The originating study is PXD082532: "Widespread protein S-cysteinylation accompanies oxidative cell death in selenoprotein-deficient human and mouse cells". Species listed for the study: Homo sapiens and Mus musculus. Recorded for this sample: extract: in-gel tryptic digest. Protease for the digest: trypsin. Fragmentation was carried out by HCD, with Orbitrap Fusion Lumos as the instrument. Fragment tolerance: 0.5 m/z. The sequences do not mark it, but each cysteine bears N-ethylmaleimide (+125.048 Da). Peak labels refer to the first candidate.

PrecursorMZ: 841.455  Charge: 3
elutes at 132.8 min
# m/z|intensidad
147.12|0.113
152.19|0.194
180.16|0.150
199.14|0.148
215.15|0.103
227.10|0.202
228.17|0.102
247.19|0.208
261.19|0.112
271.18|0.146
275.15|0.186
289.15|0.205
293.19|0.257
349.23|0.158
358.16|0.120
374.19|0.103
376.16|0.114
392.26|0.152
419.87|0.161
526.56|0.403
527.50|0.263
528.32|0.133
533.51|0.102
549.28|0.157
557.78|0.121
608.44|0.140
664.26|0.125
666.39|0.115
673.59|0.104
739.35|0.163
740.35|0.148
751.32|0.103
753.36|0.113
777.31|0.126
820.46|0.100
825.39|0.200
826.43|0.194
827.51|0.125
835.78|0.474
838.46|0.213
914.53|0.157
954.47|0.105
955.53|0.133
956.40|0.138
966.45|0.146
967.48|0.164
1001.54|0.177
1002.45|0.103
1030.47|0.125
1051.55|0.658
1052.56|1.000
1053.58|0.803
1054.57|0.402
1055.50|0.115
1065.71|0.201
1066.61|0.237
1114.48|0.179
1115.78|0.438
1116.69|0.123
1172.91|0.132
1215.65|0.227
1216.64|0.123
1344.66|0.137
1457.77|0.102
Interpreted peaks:
* 147.12 = y1 +K
* 349.23 = y3 +TT
* 777.31 = y7
* 914.53 = y8 +H
* 1001.54 = y9 +S
* 1114.48 = y10 +L
* 557.78 = y10 2+
* 1215.65 = y11 +T
* 608.44 = y11 2+
* 1344.66 = y12 +E
* 1457.77 = y13 +L
* 1030.47 = y18 2+
* 1115.78 = y20 2+ +VA
* 180.16 = b1 +[+42.0106]-H
* 293.19 = b2 +L
* 392.26 = b3 +V
* 739.35 = b6 +AEF
* 838.46 = b7 +V
* 419.87 = b7 2+
* 1065.71 = b9 +QV
* 533.51 = b9 2+
* 275.15 = b2-H2O
* 374.19 = b3-H2O
* 820.46 = b7-H2O
* 152.19 = a1
* 966.45 = b8 or y17 2+
* 835.78 = prec-H2O 3+
* 1002.45 = y9 13C
* 1216.64 = y11 13C
Best match: [+42.0106]-HLVAEFVQVLETLSHDTLVTTK
Conf.: fair
Alternative assignments: none
Observed mass: 2521.343 Da